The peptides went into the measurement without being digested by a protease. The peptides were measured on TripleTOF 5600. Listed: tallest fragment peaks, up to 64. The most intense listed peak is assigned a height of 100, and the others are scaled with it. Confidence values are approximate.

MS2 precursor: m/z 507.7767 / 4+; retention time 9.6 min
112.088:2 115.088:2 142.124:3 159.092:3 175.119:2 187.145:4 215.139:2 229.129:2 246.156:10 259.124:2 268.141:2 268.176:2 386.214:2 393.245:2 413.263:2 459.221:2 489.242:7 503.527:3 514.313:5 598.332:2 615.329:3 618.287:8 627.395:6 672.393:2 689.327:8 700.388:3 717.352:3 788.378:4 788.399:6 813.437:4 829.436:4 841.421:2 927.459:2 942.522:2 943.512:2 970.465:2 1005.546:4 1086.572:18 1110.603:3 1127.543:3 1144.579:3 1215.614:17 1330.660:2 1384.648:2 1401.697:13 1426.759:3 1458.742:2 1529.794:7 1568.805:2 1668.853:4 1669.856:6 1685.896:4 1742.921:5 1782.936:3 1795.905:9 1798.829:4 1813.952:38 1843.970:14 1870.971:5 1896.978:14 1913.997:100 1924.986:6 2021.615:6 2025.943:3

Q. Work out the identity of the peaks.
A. 175.119 y1 +R, 788.399 y6, 1086.572 y9 +AAR, 1215.614 y10 +E, 1401.697 y11 +W, 1529.794 y12 +K, 1685.896 y13 +R, 1813.952 y14 +Q, 215.139 b2 +IT, 627.395 b5 +QRK, 942.522 b7 +WE, 1668.853 y13-NH3, 1896.978 y15-H2O, 187.145 a2, 386.214 internal-TQR, 413.263 internal-QRK, 514.313 internal-TQRK, 112.088 immonium R-NH3, 159.092 immonium W, 1669.856 y13-NH3 isotope

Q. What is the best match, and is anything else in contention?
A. ITQRKWEAAREAEQRR (almost certain)

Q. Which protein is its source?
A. HLA class I histocompatibility antigen, B alpha chain (HLA-B, P01889), residues 166 to 181.

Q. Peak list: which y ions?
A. y1, y6, y9, y10, y11, y12, y13 and y14.

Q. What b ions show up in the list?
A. b2, b5 and b7.